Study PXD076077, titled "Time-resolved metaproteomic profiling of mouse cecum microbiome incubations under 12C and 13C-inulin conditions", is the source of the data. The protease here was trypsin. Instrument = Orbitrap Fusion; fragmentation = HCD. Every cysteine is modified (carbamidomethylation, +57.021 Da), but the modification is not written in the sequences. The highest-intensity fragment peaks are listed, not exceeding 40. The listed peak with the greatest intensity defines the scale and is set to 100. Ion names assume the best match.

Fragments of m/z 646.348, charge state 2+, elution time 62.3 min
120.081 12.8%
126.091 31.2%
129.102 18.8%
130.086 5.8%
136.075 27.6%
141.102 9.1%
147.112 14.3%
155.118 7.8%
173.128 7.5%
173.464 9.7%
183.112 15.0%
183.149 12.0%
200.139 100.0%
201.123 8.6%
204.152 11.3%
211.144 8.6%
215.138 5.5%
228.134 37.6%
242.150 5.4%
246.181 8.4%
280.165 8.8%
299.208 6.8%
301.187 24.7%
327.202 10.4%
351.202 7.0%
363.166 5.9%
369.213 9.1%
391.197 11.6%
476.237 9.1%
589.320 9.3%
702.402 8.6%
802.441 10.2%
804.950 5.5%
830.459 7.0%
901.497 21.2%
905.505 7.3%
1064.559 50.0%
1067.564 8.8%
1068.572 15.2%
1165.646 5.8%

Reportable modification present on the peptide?
No, nothing to report.

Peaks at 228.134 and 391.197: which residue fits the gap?
Measured gap 163.063 versus residue mass 163.063: a match to tyrosine (Y).

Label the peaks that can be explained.
  147.112 y1 +K
  246.181 y2 +V
  476.237 y4 +DD
  589.320 y5 +I
  702.402 y6 +L
  830.459 y7 +Q
  901.497 y8 +A
  1064.559 y9 +Y
  228.134 b2 +NI
  391.197 b3 +Y
  129.102 y1-H2O
  130.086 y1-NH3
  200.139 a2
  242.150 int(QL)
  363.166 int(YAQ)
  136.075 imm(Y)

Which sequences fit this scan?
NIYAQLIDDVK
Conf.: almost certain

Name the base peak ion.
At m/z 200.139 the ion is a2, which denotes the first 2 residues (NI), charge 1+, minus CO.

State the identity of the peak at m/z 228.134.
The ion at m/z 228.134 is b2, corresponding to the first 2 residues (NI), charge 1+.

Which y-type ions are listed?
y1, y2, y4, y5, y6, y7, y8 and y9.

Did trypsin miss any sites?
None were missed.